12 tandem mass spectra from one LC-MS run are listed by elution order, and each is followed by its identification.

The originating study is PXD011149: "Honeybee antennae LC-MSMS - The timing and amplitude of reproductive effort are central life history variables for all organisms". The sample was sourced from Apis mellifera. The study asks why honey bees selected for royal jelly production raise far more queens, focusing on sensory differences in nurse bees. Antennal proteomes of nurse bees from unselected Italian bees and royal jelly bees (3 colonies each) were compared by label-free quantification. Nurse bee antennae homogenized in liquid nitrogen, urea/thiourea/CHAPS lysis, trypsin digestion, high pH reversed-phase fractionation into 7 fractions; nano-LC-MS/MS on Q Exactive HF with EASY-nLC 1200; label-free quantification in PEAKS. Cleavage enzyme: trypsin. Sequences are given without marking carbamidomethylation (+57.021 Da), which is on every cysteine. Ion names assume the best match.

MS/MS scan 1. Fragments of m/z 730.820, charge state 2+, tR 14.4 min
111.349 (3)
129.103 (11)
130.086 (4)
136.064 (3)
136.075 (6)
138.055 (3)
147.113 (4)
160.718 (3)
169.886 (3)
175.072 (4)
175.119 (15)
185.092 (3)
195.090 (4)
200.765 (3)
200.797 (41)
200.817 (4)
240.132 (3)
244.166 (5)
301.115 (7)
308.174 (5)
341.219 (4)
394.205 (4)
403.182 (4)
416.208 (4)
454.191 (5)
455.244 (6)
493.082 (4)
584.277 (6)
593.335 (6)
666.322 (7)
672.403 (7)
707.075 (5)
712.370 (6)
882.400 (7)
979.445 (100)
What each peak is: 175.119 is y1, 666.322 is y6, 882.400 is y8, 979.445 is y9, 175.072 is b2, 301.115 is b4-H2O, 185.092 is internal PS, 136.075 is Imm-Y
Proposed peptide: SSSGYPSESGYPSR
P(correct): 90%
Taxon: Apis mellifera

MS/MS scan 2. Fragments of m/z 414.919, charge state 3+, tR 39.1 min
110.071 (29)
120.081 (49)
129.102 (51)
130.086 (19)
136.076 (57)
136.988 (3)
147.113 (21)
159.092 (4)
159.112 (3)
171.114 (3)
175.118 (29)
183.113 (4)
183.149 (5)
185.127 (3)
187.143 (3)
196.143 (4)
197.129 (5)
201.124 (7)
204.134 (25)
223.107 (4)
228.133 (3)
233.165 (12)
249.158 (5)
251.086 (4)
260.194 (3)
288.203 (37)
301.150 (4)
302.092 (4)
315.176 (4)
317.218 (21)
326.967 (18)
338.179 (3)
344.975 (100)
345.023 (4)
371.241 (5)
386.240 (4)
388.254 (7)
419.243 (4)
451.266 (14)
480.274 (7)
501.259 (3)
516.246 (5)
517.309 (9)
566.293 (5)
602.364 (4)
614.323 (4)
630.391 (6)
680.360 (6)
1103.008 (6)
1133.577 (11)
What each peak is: 147.113 is y1, 260.194 is y2, 317.218 is y3, 159.112 is y3++, 388.254 is y4, 129.102 is b2++, 130.086 is y1-NH3, 419.243 is b7-H2O++, 228.133 is internal VAG
Proposed peptide: KKLEQEVAGLK
P(correct): 99%
Taxon: Apis mellifera

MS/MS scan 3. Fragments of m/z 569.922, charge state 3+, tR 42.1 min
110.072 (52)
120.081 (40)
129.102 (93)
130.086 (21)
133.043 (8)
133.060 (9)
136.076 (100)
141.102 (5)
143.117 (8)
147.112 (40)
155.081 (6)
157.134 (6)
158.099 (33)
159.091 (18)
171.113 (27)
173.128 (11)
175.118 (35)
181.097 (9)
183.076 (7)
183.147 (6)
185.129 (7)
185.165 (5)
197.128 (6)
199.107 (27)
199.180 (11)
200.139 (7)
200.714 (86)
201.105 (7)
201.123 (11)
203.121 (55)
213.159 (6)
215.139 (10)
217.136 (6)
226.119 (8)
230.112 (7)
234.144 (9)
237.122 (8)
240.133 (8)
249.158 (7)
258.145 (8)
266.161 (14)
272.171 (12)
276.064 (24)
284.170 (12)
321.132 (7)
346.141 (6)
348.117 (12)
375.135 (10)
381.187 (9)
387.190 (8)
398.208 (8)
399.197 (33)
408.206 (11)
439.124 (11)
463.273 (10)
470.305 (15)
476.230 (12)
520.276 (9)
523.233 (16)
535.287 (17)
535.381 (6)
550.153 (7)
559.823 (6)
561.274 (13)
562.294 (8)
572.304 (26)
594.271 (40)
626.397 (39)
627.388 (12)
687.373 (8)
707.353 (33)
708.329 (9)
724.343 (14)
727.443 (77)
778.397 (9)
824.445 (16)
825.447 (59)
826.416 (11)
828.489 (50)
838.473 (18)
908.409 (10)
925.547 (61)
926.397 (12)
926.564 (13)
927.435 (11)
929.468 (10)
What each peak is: 147.112 is y1, 284.170 is y2, 398.208 is y3, 561.274 is y4, 724.343 is y5, 346.141 is b3, 129.102 is y1-H2O, 130.086 is y1-NH3, 266.161 is y2-H2O, 381.187 is y3-NH3, 908.409 is y7-H2O, 203.121 is a2, 439.124 is internal DCY, 110.072 is Imm-H, 133.043 is Imm-C(cam), 136.076 is Imm-Y
Proposed peptide: MVDCYLTTYYNHK
P(correct): 99%
Taxon: Apis mellifera

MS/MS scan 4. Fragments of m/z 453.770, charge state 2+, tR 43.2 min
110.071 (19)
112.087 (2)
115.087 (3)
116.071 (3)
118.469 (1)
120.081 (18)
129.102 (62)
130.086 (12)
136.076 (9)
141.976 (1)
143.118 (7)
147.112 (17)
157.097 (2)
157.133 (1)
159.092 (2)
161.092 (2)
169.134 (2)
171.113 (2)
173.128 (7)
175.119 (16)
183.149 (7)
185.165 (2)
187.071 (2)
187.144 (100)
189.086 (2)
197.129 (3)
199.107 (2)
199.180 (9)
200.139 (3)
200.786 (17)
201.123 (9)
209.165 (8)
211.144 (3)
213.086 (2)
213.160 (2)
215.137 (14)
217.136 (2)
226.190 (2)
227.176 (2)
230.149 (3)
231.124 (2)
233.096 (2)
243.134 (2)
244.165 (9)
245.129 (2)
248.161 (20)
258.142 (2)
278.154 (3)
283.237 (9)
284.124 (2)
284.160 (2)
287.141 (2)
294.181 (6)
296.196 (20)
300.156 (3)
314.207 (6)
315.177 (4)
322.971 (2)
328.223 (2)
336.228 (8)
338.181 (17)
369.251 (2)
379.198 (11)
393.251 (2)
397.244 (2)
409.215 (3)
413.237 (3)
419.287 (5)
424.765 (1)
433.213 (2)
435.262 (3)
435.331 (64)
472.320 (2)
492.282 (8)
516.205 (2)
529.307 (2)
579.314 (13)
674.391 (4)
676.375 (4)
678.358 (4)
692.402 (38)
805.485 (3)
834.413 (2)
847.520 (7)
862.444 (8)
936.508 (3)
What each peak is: 147.112 is y1, 248.161 is y2, 379.198 is y3, 492.282 is y4, 579.314 is y5, 692.402 is y6, 805.485 is y7, 215.137 is b2, 328.223 is b3, 129.102 is y1-H2O, 130.086 is y1-NH3, 230.149 is y2-H2O, 674.391 is y6-H2O, 197.129 is b2-H2O, 397.244 is b4-H2O, 187.144 is a2, 296.196 is internal ILS-H2O, 314.207 is internal ILS, 433.213 is internal SLMT
Proposed peptide: TILSLMTK
P(correct): 99%
Taxon: Apis mellifera

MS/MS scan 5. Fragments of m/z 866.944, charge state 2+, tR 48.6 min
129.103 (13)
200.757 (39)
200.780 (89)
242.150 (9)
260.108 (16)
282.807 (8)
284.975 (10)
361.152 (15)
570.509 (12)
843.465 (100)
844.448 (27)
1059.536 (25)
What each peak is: 843.465 is y8, 1059.536 is y10, 260.108 is b2, 361.152 is b3, 129.103 is y1-H2O
Proposed peptide: VCTLSITDPGNSDIIK
P(correct): 90%
Taxon: Apis mellifera

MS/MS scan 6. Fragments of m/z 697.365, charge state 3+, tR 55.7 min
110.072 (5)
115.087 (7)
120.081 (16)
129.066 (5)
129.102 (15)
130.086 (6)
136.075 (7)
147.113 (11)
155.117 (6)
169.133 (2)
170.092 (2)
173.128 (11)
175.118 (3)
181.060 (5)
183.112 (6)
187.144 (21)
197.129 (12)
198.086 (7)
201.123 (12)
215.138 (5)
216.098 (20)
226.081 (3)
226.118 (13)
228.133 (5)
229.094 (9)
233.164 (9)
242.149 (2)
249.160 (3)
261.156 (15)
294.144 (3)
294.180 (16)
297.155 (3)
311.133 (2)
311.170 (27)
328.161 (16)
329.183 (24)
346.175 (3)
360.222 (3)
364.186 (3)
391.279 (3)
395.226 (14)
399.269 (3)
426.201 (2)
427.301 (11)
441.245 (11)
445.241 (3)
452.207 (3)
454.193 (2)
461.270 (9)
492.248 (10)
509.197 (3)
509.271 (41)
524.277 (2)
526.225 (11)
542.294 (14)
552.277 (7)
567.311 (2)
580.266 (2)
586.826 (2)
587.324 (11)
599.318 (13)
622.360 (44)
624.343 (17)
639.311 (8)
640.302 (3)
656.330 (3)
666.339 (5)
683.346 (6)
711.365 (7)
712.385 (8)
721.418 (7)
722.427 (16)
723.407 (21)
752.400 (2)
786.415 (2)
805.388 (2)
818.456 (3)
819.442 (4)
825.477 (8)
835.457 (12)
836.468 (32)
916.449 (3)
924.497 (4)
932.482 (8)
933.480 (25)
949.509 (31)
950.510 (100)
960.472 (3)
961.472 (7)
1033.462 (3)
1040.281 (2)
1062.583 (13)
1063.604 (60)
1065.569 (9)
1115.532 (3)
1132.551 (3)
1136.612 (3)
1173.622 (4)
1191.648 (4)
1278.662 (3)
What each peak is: 147.113 is y1, 261.156 is y2, 360.222 is y3, 461.270 is y4, 624.343 is y5, 723.407 is y6, 1065.569 is y9, 1136.612 is y10, 215.138 is b2, 129.102 is y1-H2O, 130.086 is y1-NH3, 524.277 is y9-H2O++, 197.129 is b2-H2O, 711.365 is b7-H2O, 187.144 is a2, 136.075 is Imm-Y
Proposed peptide: TLENASLPQANDIVYTVNK
P(correct): 90%
Taxon: Apis mellifera
Likely co-fragmented peptide: LSQINNVINTFK, charge 2, m/z 695.89; its peaks: 201.123 is b2, 294.180 is y2, 329.183 is b3, 509.271 is y4, 622.360 is y5, 949.509 is y8

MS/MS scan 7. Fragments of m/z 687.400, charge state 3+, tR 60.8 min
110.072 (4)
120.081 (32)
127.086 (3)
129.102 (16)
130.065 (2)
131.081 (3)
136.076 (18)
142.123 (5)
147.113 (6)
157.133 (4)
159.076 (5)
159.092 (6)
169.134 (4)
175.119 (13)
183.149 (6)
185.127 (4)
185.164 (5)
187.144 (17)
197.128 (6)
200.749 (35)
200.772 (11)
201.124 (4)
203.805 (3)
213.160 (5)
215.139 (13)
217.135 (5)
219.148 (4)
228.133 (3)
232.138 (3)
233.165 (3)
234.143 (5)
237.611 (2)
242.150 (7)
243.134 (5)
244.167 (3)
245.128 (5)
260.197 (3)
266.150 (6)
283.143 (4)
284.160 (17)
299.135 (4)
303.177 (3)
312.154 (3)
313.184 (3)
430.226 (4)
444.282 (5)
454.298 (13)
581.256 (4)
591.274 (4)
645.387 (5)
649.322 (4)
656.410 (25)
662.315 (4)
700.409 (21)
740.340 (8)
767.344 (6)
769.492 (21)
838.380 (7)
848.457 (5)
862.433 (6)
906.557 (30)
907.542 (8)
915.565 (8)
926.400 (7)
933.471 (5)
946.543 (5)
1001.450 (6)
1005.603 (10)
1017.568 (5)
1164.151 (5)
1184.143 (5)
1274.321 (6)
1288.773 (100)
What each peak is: 175.119 is y1, 656.410 is y6, 769.492 is y7, 906.557 is y8, 1288.773 is y12, 215.139 is b2, 700.409 is y13-NH3++, 197.128 is b2-H2O, 284.160 is b3-H2O, 187.144 is a2, 131.081 is internal SA-CO, 157.133 is internal AL-CO, 159.076 is internal SA, 185.127 is internal AL, 242.150 is internal LQ, 313.184 is internal ALQ, 110.072 is Imm-H
Proposed peptide: LTSASALQPSVVHITGPLIR
P(correct): 90%
Taxon: Apis mellifera

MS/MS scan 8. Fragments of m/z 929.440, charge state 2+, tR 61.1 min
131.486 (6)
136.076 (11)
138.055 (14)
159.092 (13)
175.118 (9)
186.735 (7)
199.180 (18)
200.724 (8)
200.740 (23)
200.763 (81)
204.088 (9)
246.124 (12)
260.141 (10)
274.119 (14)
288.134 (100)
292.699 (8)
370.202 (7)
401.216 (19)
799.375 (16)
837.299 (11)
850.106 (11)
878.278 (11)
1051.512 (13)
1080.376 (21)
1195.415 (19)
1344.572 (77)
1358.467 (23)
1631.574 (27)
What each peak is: 175.118 is y1, 799.375 is y7, 1344.572 is y12, 288.134 is b2, 401.216 is b3, 260.141 is a2, 159.092 is Imm-W
Proposed peptide: TWIIPADFDHAEAESR
P(correct): 90%
Taxon: Apis mellifera

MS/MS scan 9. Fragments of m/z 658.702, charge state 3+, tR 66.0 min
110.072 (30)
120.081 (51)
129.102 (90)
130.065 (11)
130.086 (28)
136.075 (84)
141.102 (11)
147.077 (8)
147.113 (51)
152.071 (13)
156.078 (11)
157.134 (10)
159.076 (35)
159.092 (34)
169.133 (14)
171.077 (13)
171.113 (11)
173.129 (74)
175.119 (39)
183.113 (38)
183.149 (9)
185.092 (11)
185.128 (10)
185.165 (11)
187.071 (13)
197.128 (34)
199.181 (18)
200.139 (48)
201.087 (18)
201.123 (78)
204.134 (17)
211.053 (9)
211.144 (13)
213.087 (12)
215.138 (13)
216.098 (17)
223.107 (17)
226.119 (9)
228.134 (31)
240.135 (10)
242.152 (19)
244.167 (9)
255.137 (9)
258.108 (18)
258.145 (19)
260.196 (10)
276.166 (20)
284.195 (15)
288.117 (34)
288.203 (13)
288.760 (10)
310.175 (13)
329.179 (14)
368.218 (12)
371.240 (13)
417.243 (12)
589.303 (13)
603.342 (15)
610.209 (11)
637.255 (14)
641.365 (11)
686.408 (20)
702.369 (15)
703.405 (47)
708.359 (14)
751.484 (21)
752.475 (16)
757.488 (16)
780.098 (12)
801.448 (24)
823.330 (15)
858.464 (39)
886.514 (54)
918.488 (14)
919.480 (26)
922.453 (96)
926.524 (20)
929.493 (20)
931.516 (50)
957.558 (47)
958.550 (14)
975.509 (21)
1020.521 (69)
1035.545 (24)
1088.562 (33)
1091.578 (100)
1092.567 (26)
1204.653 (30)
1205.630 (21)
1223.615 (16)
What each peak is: 175.119 is y1, 417.243 is y3, 703.405 is y6, 919.480 is y8, 1020.521 is y9, 1091.578 is y10, 1204.653 is y11, 201.123 is b2, 183.113 is b2-H2O, 173.129 is a2, 329.179 is internal TNL
Proposed peptide: ISTNLLQLATTDTGKLER
P(correct): 90%
Taxon: Apis mellifera

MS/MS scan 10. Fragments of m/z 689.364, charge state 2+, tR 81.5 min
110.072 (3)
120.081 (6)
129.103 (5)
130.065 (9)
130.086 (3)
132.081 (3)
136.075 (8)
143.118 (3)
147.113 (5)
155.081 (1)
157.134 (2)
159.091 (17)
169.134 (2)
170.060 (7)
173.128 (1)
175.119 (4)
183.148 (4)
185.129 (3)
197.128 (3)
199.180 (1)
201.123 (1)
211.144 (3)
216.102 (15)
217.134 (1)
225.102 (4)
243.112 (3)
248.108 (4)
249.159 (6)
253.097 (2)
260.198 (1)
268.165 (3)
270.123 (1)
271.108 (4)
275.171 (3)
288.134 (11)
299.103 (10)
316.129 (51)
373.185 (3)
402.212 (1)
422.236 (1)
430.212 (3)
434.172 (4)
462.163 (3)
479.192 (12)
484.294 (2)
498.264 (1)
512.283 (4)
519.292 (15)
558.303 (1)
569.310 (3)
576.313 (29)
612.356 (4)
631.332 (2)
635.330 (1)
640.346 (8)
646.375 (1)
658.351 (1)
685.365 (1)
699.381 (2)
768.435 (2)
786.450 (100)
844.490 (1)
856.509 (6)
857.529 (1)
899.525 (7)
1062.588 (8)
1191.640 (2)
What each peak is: 147.113 is y1, 275.171 is y3, 422.236 is y4, 519.292 is y5, 576.313 is y6, 786.450 is y8, 899.525 is y9, 1062.588 is y10, 1191.640 is y11, 316.129 is b2, 479.192 is b3, 129.103 is y1-H2O, 130.086 is y1-NH3, 201.123 is y2-NH3, 288.134 is a2, 155.081 is internal GP, 183.148 is internal IP-CO, 211.144 is internal IP, 268.165 is internal PLG, 373.185 is internal PFGA, 512.283 is internal PLGPF, 569.310 is internal PLGPFG, 120.081 is Imm-F, 136.075 is Imm-Y, 159.091 is Imm-W
Proposed peptide: WEYIPLGPFGAK
P(correct): 99%
Taxon: Apis mellifera

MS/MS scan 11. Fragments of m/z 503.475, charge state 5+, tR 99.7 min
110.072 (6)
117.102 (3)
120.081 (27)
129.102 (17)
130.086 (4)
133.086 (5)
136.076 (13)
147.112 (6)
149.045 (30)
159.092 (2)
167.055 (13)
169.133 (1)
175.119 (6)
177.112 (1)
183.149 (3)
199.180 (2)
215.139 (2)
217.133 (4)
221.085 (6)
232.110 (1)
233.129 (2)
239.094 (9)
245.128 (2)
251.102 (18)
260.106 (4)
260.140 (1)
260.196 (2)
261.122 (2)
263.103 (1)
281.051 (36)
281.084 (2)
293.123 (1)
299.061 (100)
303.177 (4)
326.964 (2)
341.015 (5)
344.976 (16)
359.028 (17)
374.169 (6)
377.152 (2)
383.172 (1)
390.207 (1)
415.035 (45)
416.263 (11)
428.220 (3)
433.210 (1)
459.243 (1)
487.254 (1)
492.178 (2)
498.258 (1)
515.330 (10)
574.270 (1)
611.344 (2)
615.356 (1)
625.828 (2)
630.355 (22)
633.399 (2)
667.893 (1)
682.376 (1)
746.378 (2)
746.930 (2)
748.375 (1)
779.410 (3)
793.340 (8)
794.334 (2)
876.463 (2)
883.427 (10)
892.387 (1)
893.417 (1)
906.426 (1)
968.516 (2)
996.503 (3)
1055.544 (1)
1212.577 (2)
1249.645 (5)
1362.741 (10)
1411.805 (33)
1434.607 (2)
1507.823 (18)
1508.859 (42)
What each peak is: 147.112 is y1, 260.196 is y2, 633.399 is y5, 1411.805 is y12, 1508.859 is y13, 260.106 is b2, 129.102 is y1-H2O, 130.086 is y1-NH3, 232.110 is a2, 374.169 is internal PFE, 487.254 is internal PFEL, 120.081 is Imm-F, 136.076 is Imm-Y
Proposed peptide: VCMKPFELPPNRPGEKPYLLK
P(correct): 90%
Taxon: Apis mellifera

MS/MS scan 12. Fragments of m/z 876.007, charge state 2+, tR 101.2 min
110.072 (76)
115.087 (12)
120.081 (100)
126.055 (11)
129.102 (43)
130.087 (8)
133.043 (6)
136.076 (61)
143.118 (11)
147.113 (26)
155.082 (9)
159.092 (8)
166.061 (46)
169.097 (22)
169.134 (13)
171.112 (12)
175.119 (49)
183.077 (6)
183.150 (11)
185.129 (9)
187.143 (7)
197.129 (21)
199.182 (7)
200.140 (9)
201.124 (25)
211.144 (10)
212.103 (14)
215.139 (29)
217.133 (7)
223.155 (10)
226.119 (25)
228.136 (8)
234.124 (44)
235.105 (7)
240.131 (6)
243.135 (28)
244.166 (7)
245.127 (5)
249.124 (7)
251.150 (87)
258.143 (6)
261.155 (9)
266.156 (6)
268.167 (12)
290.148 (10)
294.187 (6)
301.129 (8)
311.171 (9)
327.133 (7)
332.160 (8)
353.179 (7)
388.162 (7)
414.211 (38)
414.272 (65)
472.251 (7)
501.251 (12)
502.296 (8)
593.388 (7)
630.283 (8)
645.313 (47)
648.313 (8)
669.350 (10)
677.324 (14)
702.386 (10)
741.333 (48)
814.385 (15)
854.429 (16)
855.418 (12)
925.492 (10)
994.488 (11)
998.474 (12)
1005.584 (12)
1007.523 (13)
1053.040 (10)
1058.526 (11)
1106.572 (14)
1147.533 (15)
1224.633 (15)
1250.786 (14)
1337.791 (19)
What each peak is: 147.113 is y1, 414.272 is y4, 1250.786 is y12, 1337.791 is y13, 251.150 is b2, 414.211 is b3, 501.251 is b4, 129.102 is y1-H2O, 130.087 is y1-NH3, 223.155 is a2, 268.167 is internal PAV, 388.162 is internal HYS, 110.072 is Imm-H, 136.076 is Imm-Y
Proposed peptide: IHYSPEALSLLLPAVK
P(correct): 90%
Taxon: Apis mellifera